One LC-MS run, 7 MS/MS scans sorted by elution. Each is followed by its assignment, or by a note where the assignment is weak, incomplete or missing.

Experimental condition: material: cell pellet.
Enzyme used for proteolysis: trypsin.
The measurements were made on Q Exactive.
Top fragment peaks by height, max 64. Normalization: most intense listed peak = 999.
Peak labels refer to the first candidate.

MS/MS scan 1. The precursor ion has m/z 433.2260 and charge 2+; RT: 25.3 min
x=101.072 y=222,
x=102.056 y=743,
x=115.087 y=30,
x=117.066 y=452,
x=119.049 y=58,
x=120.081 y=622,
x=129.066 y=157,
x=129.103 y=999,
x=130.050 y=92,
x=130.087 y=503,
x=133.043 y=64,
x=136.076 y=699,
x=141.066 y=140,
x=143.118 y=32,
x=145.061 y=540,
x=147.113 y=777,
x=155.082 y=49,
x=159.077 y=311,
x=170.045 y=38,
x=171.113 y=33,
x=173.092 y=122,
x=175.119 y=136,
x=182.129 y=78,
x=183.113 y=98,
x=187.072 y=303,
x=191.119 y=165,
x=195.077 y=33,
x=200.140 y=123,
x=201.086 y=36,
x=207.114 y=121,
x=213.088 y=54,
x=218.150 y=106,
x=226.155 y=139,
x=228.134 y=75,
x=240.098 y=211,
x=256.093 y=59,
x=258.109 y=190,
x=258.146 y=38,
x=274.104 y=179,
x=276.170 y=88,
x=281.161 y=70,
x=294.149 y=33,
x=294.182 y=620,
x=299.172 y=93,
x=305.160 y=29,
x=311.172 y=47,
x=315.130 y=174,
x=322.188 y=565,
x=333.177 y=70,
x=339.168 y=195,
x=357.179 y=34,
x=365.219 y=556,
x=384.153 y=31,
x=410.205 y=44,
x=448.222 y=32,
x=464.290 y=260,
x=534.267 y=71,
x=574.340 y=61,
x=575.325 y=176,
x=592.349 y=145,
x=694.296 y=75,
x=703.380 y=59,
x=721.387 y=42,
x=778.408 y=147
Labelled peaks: imm(Q) = 101.072, imm(F) = 120.081, y1-H2O+ = 129.103, y1-NH3+ = 130.087, b2-H2O+ = 141.066, y1+ = 147.113, b2+ = 159.077, b3-H2O+ = 256.093, b3+ = 274.104, y2-H2O+ = 276.170, y2+ = 294.182, GQL internal = 299.172, y5-NH3+ = 575.325, y5+ = 592.349
Top hit: TGDGQLFK, 20% / TGDQGLFK, 10% / something unlisted, 70%

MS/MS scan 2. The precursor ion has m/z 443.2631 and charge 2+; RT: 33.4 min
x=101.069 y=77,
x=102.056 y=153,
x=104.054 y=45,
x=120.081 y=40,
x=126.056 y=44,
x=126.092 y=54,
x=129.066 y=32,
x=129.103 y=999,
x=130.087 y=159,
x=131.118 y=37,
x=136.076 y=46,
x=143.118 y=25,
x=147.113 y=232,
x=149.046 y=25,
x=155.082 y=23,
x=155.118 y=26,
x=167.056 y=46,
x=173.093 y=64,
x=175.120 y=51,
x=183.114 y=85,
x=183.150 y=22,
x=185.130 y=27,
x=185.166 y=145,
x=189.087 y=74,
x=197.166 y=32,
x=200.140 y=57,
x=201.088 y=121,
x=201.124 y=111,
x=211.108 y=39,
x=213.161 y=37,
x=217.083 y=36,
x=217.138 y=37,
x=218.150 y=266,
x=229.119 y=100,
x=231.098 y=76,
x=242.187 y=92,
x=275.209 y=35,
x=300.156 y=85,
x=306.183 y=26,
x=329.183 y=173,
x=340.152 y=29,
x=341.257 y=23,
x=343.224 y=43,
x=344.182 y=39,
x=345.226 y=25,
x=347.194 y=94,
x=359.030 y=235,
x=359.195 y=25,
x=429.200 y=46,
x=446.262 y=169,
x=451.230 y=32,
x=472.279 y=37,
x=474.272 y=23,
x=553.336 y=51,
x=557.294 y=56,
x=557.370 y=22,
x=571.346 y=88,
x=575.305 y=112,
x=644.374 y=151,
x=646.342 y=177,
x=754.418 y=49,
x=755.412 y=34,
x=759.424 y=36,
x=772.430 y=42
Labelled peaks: imm(E) = 102.056, y1+ = 175.120, y3+ = 345.226, y4+ = 474.272, y6+ = 644.374, y7-H2O+ = 754.418, y7-NH3+ = 755.412, y7+ = 772.430
Top hit: IQGLEVAR, 75% / something unlisted, 25%
Probable co-eluting peptide: VLKTEIAEVEAK, charge 3, m/z 443.93; its peaks: y1+ = 147.113, b2+ = 213.161, y2+ = 218.150, b3+ = 341.257, y3+ = 347.194, y4+ = 446.262, b5+ = 571.346, y5+ = 575.305, y6+ = 646.342, y7+ = 759.424

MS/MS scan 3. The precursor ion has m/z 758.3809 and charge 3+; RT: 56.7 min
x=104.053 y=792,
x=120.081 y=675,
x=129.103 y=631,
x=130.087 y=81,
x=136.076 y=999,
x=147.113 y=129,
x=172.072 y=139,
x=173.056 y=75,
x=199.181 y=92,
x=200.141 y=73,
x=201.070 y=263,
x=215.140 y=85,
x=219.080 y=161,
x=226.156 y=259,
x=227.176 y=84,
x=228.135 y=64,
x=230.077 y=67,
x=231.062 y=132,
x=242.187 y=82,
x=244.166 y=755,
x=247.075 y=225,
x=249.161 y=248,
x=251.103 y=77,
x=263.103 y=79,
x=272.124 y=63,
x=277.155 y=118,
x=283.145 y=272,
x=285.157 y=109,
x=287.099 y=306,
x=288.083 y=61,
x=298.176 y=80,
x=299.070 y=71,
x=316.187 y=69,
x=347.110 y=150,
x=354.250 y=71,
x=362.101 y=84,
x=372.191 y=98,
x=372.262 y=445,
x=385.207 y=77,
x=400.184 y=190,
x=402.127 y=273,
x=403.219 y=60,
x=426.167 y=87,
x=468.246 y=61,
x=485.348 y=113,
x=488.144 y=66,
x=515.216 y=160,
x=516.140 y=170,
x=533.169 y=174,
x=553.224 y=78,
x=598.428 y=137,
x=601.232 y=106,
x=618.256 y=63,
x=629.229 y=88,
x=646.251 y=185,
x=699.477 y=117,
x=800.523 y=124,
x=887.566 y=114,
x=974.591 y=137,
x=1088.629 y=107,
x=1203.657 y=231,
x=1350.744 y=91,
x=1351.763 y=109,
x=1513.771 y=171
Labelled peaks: nothing assigned
Top hit: not identified
Several fragments fit a peptide of similar m/z: MDDGNIIYFDNSSTTLIKPK, charge 3, m/z 758.05; its peaks: y1+ = 147.113, y2+ = 244.166, b2+ = 247.075, b3+ = 362.101, y3+ = 372.262, y4+ = 485.348, b5+ = 533.169, y5+ = 598.428, b6+ = 646.251, y6+ = 699.477, y7+ = 800.523, y9+ = 974.591, y10+ = 1088.629, y11+ = 1203.657

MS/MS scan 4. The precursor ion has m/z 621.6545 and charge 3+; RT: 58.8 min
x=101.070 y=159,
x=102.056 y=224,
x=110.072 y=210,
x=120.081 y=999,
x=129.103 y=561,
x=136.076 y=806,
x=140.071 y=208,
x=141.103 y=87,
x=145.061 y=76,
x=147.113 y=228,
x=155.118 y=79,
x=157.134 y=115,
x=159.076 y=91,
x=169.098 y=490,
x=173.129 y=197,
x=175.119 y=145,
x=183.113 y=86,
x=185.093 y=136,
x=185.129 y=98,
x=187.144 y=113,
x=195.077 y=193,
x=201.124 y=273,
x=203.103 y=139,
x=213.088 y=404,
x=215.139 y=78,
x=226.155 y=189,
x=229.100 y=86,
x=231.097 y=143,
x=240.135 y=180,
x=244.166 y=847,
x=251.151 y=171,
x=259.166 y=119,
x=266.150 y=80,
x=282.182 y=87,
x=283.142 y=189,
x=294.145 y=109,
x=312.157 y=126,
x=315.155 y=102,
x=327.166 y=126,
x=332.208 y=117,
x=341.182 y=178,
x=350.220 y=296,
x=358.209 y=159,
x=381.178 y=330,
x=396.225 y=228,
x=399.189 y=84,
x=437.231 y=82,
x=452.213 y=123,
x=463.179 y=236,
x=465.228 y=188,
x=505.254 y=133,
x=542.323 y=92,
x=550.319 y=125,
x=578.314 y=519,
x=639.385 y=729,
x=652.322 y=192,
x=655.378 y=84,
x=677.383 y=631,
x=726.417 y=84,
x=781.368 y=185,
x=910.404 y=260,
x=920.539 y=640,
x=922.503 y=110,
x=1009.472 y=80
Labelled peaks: imm(Q) = 101.070, imm(E) = 102.056, imm(F) = 120.081, y1+ = 175.119, b3-NH3+ = 283.142, b4-NH3+ = 396.225, y4+ = 505.254, y5+ = 652.322, b6+ = 655.378, b7+ = 726.417, y6+ = 781.368, y7+ = 910.404, y8+ = 1009.472
Top hit: NGKIELAQVEEFMQAR, 98%

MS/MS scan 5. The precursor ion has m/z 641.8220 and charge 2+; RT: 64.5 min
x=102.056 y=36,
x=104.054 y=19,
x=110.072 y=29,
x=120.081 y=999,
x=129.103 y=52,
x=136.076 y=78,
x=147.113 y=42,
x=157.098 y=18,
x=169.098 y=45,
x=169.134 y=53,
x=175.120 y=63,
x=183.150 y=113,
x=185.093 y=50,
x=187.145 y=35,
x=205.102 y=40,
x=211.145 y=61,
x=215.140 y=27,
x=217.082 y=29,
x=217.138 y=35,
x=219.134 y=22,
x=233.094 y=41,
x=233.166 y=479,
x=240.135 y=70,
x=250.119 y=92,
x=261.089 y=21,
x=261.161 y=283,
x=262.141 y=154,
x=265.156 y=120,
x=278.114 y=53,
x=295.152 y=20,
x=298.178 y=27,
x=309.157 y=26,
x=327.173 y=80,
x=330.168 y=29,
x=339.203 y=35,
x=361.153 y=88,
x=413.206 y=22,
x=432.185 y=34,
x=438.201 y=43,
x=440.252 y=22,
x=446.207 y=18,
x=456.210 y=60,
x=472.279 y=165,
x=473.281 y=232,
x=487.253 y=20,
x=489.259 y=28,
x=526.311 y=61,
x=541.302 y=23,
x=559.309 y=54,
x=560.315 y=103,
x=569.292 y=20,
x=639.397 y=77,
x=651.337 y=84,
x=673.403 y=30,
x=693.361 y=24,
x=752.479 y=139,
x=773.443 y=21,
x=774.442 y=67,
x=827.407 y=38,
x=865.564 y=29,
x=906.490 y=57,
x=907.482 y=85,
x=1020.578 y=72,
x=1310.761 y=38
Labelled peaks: imm(E) = 102.056, imm(F) = 120.081, imm(Y) = 136.076, APA internal = 240.135, a2+ = 250.119, b2-NH3+ = 261.089, y2+ = 265.156, b2+ = 278.114, SEI internal = 330.168, b3-H2O+ = 361.153, b4-H2O+ = 432.185, PAASE internal = 456.210, PAASEI internal = 569.292
Top hit: NYTAPAASEIFV, 35% / something unlisted, 65%
Probable co-eluting peptide: SSPLQTPSNFILLTIHR, charge 3, m/z 642.03; its peaks: y1+ = 175.120, y4+ = 526.311, y5+ = 639.397, y6+ = 752.479, y7+ = 865.564, y11+ = 1310.761

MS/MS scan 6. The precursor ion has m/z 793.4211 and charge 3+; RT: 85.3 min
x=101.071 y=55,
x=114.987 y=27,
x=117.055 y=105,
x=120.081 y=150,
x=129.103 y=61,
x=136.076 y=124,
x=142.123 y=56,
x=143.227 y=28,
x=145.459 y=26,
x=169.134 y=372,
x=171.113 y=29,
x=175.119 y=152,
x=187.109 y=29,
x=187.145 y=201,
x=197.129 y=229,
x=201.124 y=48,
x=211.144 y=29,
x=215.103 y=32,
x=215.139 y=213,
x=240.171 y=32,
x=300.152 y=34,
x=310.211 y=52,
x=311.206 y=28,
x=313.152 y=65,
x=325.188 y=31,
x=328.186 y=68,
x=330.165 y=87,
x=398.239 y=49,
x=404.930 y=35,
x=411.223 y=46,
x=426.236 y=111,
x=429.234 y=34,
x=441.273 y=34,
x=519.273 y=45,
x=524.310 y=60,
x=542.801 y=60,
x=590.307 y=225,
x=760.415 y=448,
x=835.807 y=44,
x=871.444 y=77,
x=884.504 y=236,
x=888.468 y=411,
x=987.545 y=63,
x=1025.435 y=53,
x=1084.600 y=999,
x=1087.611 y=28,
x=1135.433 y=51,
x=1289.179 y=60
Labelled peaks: nothing assigned
Top hit: no confident match

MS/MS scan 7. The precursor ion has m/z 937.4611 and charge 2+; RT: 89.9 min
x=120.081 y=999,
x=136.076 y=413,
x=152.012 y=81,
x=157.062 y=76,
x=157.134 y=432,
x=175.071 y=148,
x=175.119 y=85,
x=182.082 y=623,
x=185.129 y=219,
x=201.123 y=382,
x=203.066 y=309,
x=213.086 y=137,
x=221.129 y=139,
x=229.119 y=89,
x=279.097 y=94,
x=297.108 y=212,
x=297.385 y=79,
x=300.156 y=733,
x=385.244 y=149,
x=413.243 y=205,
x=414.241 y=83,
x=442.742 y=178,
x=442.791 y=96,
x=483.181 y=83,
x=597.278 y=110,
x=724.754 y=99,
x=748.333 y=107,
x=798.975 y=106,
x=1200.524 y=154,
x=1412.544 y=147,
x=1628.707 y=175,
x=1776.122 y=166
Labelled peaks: imm(F) = 120.081, imm(Y) = 136.076, a2+ = 157.134, SD-CO internal = 175.071, y1+ = 182.082, b2+ = 185.129, SL internal = 201.123, SD internal = 203.066, ID internal = 229.119, y2-H2O+ = 279.097, y2+ = 297.108, b3+ = 300.156, a4+ = 385.244, b4+ = 413.243
Top hit: AIDIINSLSDSIFTSDY, 90%